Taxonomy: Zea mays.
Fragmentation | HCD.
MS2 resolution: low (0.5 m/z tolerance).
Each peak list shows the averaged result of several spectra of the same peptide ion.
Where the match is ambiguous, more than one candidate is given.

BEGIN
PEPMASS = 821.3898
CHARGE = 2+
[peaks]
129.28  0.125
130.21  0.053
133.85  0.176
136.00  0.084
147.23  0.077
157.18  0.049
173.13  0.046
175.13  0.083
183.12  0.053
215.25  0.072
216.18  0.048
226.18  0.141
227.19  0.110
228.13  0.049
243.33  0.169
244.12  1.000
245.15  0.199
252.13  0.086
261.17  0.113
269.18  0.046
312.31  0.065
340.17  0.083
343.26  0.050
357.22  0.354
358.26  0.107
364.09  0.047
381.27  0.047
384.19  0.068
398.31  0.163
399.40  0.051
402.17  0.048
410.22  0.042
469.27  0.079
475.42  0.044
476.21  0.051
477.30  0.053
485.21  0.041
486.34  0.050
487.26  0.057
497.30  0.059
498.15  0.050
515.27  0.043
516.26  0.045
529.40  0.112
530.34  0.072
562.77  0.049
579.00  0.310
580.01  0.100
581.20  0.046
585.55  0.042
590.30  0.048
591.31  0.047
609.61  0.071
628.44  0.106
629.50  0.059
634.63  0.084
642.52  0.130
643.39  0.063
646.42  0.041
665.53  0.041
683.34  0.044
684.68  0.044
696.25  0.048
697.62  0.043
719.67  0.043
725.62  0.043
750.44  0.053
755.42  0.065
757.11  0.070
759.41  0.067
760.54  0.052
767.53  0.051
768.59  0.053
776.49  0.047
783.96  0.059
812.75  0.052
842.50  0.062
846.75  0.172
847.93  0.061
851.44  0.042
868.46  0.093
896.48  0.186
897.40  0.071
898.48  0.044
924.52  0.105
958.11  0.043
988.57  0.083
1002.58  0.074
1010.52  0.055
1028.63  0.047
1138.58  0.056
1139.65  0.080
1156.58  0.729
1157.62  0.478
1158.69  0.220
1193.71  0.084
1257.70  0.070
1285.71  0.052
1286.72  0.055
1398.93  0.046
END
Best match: DQLEPGC(+57.02)SILMHNK
How sure: 99%
Other candidates: none
PTMs: carbamidomethylation on C7 | Chemical formula: C68H112N20O23S2 | Calculated monoisotopic mass: 1640.7651 Da | Cleavages seen: 11 of 13 | Order not shown by the fragments: D1-Q2, P5-G6
Peak labels: 147.23 -> y1, 226.18 -> b2-H2O, 244.12 -> b2, 261.17 -> y2, 340.17 -> b3-NH3, 357.22 -> b3, 358.26 -> b3 isotope, 381.27 -> y3-NH3, 398.31 -> y3, 399.40 -> y3 isotope, 469.27 -> b4-NH3, 486.34 -> b4, 529.40 -> y4, 579.00 -> y10++, 642.52 -> y5, 755.42 -> y6, 842.50 -> y7, 1002.58 -> y8, 1138.58 -> y10-H2O, 1139.65 -> y10-NH3, 1156.58 -> y10, 1157.62 -> y10 isotope, 1285.71 -> y11